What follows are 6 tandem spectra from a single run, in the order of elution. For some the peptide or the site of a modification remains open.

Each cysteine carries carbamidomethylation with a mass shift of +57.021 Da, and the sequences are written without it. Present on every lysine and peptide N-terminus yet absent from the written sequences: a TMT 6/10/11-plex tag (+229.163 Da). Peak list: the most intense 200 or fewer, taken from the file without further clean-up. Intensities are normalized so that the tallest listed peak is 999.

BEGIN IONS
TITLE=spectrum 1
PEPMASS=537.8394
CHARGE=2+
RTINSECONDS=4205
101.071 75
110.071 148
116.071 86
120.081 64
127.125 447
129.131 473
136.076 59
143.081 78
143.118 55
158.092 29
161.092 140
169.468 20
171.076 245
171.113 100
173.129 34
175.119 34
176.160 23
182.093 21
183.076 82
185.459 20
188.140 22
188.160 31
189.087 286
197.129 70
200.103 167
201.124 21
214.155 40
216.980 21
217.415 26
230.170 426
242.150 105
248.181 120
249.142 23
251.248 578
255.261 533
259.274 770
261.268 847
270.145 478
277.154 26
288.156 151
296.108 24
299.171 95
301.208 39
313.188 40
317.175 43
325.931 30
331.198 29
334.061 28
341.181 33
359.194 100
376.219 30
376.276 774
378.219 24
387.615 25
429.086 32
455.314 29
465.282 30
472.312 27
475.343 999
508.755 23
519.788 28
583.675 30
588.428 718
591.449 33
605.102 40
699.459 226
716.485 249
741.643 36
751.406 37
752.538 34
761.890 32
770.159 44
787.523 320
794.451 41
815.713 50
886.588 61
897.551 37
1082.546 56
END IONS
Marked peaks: nothing assigned
Ranked matches: no reliable match

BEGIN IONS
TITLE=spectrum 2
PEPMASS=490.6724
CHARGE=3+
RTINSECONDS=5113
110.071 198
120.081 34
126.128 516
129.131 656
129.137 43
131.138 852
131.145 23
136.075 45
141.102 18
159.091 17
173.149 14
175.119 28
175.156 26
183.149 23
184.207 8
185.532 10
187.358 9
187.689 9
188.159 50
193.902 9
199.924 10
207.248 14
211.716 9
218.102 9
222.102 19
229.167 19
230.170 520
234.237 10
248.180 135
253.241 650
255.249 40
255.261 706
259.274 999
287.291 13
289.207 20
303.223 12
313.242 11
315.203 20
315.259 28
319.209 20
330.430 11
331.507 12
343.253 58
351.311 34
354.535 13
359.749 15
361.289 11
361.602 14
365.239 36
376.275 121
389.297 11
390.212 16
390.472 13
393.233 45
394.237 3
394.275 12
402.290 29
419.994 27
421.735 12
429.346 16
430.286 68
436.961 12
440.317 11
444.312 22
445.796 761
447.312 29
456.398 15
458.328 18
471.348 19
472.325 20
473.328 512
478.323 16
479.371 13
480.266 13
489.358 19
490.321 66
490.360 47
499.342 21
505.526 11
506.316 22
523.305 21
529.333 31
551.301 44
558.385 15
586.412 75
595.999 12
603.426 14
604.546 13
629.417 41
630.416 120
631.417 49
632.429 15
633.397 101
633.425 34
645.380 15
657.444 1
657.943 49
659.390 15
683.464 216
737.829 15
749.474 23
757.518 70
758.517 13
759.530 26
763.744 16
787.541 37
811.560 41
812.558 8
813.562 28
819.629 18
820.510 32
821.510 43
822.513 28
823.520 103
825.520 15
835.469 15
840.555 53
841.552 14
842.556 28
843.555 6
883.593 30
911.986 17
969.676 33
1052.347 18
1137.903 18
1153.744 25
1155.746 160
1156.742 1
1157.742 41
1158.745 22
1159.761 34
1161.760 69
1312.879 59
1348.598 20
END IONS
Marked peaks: 376.275 (y1 +K), 473.328 (y2 +P), 586.412 (y3 +L), 683.464 (y4 +P), 430.286 (b2 +SL), 787.541 (b3 +K), 394.275 (b3 2+), 499.342 (b5 2+ +PL), 289.207 (a1), 402.290 (a2), 230.170 (whole tag), 126.128 (reporter), 129.131 (reporter), 129.137 (reporter), 131.138 (reporter), 131.145 (reporter)
Ranked matches: {"SLKPLPK": "weak"}

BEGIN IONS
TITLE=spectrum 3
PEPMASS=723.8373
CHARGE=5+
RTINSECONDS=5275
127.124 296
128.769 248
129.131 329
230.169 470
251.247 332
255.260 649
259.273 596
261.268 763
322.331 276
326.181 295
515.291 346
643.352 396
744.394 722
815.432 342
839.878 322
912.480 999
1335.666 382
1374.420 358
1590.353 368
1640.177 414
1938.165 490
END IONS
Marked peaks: 515.291 (y5), 643.352 (y6 +Q), 744.394 (y7 +T), 815.432 (y8 +A), 912.480 (y9 +P), 326.181 (y3-NH3), 230.169 (whole tag), 127.124 (reporter), 129.131 (reporter)
Ranked matches: {"KSNILDKPIHKPTAAATPATQATPAR": "weak"}

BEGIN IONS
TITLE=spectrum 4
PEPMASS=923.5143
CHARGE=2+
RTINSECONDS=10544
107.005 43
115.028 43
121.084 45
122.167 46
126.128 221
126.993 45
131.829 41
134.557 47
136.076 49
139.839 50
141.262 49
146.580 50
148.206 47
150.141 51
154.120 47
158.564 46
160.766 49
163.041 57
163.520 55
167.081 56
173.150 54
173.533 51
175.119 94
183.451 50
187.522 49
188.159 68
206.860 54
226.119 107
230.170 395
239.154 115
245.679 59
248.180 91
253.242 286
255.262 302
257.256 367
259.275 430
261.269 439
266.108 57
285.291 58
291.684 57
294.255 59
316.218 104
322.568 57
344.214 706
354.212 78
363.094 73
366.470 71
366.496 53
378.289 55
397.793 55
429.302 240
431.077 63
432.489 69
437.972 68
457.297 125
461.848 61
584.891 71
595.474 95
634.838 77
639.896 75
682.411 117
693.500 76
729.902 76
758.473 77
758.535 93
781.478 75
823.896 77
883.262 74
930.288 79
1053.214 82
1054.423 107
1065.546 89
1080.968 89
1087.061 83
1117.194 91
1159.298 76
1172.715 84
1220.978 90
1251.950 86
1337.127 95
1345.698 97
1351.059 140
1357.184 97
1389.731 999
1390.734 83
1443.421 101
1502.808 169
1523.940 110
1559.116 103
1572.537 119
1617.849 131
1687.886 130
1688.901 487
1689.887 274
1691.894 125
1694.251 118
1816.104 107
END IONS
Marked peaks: 175.119 (y1 +R), 1065.546 (y9), 1389.731 (y12 +PQV), 1502.808 (y13 +I), 344.214 (b1 +N), 457.297 (b2 +I), 682.411 (b4 +PQ), 781.478 (b5 +V), 316.218 (a1), 429.302 (a2), 230.170 (whole tag), 126.128 (reporter), 1390.734 (y12 isotope)
Ranked matches: {"NIPQVTQCIFALGR": "moderate"}

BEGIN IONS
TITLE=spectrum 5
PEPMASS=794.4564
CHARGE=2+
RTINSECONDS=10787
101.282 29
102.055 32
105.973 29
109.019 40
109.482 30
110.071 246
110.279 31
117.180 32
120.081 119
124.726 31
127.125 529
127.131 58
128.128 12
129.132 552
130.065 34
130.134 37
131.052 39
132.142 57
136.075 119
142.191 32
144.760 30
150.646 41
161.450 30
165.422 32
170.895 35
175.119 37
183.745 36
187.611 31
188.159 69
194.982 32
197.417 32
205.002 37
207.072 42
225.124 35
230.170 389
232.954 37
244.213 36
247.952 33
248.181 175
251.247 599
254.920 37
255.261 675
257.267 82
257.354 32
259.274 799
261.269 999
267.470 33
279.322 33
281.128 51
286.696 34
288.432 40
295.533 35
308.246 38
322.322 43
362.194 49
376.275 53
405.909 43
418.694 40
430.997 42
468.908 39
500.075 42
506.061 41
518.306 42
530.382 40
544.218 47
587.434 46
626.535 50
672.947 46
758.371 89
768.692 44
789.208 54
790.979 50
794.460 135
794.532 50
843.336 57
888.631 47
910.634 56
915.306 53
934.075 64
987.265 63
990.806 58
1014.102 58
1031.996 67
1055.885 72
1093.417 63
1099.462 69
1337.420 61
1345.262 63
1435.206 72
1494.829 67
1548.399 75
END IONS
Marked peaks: nothing assigned
Ranked matches: unidentified

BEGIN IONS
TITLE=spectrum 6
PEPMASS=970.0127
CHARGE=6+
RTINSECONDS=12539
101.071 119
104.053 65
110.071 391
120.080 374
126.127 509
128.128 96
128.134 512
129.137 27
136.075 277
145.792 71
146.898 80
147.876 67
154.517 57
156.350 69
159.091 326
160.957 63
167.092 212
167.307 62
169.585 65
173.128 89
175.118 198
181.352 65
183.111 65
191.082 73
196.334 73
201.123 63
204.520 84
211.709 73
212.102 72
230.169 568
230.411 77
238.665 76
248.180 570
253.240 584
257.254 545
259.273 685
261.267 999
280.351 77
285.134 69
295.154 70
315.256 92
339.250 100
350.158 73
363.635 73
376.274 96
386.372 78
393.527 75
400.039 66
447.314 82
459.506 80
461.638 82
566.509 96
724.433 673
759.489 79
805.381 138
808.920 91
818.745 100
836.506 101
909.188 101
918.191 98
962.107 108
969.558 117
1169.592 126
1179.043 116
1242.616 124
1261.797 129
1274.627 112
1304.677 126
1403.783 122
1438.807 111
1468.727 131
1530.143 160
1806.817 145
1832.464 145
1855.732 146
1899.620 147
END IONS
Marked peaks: nothing assigned
Ranked matches: no confident match

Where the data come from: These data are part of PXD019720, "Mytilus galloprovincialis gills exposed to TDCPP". The biological material was derived from Mytilus galloprovincialis. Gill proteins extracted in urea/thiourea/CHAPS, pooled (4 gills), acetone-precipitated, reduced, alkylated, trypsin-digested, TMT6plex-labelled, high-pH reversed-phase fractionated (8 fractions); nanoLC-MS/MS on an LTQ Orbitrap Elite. Conditions of this sample: run type: fraction series; material: gills; mixed conditions: control, solvent control (acetone) and TDCPP 10 µg/L at 7 and 28 days; extract: high pH reversed-phase peptide fraction; fraction: fraction 8. Proteolysis was carried out with trypsin. Acquired on LTQ Orbitrap Elite.